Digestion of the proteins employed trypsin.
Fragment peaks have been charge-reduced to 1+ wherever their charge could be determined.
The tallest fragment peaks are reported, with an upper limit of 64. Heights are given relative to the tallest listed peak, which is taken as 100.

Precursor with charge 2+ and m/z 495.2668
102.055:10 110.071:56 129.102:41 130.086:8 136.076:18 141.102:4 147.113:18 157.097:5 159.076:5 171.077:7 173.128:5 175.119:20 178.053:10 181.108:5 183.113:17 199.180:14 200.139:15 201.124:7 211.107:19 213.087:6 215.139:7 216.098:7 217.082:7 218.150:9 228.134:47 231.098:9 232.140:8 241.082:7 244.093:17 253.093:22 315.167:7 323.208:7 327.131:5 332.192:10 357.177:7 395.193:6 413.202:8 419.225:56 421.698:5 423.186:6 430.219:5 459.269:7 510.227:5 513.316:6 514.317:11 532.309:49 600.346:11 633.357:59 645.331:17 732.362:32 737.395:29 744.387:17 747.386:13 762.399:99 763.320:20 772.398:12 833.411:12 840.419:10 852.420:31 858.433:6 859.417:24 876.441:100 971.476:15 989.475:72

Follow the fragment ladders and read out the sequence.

The 2+ precursor ion, m/z 495.2668, has neutral mass 988.519 Da.

Reading the y ions from the C-terminus, with water plus a proton (19.018) as the start:
y1 147.113: +128.095 = K
y2 218.150: +71.037 = A
y3 332.192: +114.042 = N
y4 419.225: +87.033 = S
y5 532.309: +113.084 = L/I
y6 633.357: +101.048 = T
y7 762.399: +129.042 = E
y8 876.441: +114.042 = N
Remaining mass between the last y ion and MH+: 113.09 = L/I

b series, read from the N-terminus, beginning at a proton (1.007):
b2 228.134: +227.127 = a gap, perhaps A + R, or L/I + N, or Q + V
b3 357.177: +129.043 = E

The matched peptide is INETISNAK, calculated mass 988.519 Da. Caveat: nothing in these steps tells L from I.

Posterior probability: 99%
Fragment matches: immonium E (102.055); y1-H2O (129.102); y1-NH3 (130.086); y1 (147.113); a2 (200.139); y2-NH3 (201.124); b2-NH3 (211.107); int ET-H2O (213.087); int TI (215.139); int NE-CO (216.098); y2 (218.150); b2 (228.134); int ET (231.098); int NE (244.093); y3-NH3 (315.167); y3 (332.192); b3 (357.177); y4 (419.225); y5 (532.309); y6 (633.357); y7-H2O (744.387); y7 (762.399); y8-H2O (858.433); y8-NH3 (859.417); y8 (876.441)